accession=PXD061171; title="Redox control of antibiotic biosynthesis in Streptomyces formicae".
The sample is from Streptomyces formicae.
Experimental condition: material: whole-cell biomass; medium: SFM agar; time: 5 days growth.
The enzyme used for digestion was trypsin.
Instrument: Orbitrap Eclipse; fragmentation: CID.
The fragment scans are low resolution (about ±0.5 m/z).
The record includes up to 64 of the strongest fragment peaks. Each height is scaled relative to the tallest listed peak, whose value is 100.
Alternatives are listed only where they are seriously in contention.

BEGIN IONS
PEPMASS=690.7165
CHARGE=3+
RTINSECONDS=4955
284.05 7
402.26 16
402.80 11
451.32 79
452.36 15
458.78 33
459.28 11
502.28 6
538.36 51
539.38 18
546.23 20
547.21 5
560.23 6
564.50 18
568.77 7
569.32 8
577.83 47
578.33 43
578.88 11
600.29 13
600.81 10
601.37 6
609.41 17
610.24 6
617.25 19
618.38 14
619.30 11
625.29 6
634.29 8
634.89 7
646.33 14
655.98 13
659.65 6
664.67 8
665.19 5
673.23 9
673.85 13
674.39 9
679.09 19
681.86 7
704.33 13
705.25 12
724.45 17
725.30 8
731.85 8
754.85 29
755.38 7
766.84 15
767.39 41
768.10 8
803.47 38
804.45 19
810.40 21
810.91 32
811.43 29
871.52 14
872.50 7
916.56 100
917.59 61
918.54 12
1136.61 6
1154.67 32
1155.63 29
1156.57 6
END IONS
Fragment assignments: 451.32 (y1), 538.36 (y2), 609.41 (y3), 724.45 (y4), 871.52 (y5), 1154.67 (y8), 577.83 (y8++), 634.29 (y9++), 803.47 (b5), 402.26 (b5++), 916.56 (b6), 458.78 (b6++), 600.29 (b9++), 673.85 (b10++), 731.85 (b11++), 767.39 (b12++), 810.91 (b13++), 1136.61 (y8-H2O), 568.77 (y8-H2O++), 681.86 (y10-H2O++), 452.36 (y1 iso1), 539.38 (y2 iso1), 610.24 (y3 iso1), 725.30 (y4 iso1), 804.45 (b5 iso1), 872.50 (y5 iso1), 917.59 (b6 iso1), 1155.63 (y8 iso1)
Match: (+304.21)-NAEAIIPDAFDASK(+304.21) (prob. 0.99)
Mods: a TMTpro tag on the N-terminus and a TMTpro tag on K14 | Theoretical neutral mass: 2069.1290 Da | Mass error: -0.6 ppm | Explained intensity: 62% | Cleavages seen: 7 of 13 | Protein: Catalase-peroxidase (katG, A0A291Q0V3) | Organism: Streptomyces formicae | Order taken from the database: N1-I5, P7-A9